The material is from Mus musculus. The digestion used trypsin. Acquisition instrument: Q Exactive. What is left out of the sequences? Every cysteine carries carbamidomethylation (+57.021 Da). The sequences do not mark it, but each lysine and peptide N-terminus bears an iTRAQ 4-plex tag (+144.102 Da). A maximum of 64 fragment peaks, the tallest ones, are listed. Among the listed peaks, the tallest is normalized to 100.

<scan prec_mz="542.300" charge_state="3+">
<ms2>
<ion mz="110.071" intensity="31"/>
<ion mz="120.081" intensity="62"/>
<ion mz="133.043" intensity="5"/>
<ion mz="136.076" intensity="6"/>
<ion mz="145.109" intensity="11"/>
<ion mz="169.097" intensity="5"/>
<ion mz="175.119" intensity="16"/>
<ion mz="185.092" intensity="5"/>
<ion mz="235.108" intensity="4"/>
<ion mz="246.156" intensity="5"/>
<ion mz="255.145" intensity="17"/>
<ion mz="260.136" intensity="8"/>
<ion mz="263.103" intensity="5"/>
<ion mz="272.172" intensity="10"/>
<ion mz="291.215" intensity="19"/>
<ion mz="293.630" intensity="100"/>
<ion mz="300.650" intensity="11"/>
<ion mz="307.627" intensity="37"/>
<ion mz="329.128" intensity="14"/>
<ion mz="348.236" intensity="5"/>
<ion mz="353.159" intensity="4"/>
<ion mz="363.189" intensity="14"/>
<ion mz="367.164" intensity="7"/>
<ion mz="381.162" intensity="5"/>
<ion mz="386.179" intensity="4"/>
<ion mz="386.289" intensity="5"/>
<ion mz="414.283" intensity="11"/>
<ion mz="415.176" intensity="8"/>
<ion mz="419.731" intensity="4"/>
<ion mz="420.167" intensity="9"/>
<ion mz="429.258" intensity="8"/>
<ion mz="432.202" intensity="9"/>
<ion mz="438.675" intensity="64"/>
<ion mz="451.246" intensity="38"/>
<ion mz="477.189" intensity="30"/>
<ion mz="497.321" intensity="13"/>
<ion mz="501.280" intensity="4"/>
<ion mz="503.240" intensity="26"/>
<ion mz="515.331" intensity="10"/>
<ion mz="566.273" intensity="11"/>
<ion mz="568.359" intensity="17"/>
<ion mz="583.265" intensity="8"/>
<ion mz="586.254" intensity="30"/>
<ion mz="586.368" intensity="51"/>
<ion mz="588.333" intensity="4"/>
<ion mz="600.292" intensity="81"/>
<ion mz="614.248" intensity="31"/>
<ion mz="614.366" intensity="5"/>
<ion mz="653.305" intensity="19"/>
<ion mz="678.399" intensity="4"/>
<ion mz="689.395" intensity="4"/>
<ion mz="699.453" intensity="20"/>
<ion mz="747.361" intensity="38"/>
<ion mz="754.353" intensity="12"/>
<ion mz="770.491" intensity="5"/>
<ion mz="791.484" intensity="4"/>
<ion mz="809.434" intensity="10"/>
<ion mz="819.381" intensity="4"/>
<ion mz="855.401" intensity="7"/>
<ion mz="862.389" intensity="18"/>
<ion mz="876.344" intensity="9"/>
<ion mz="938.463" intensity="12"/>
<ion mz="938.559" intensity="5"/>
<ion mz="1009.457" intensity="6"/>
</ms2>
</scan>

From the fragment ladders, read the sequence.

Precursor m/z 542.300 at 3+ works out to 1623.878 Da neutral mass.

Stepping through the y ions from the C-terminus, beginning from water plus a proton (19.018):
y1 291.215: +272.197 = K(+144.10)
y2 451.246: +160.031 = C(+57.02)
y3 566.273: +115.027 = D
y4 653.305: +87.032 = S
y5 754.353: +101.048 = T
y6 855.401: +101.048 = T
Intact peptide (MH+) less the final y ion: 769.48 = a stretch that the mass alone does not identify

b-ion series, N-terminus onward, starting at 1.007 (a proton):
b 414.283: +413.276 = a gap, perhaps L/I + R, after taking off the terminal +144.10
b 515.331: +101.048 = T
b 586.368: +71.037 = A
b 699.453: +113.085 = L/I
b 770.491: +71.038 = A

From these steps alone: [gap 413.276]TALATTSDCK. I and L are not distinguished.

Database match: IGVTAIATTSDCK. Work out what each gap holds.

[iTRAQ4plex]-IGV weighs 413.276, for the gap of 413.276.
Total: 1623.875 Da calculated, 1623.878 Da from the precursor.

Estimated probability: 0.99
Peak assignments:
b5	586.37
y2	451.25
b6	699.45
y1	291.22
y4	653.31
b5-H2O	568.36
b4-H2O	497.32
y5	754.35
tag ion	145.11
y3	566.27
b3	414.28
b4	515.33
y6	855.40
a3	386.29
b7	770.49
immonium C(cam)	133.04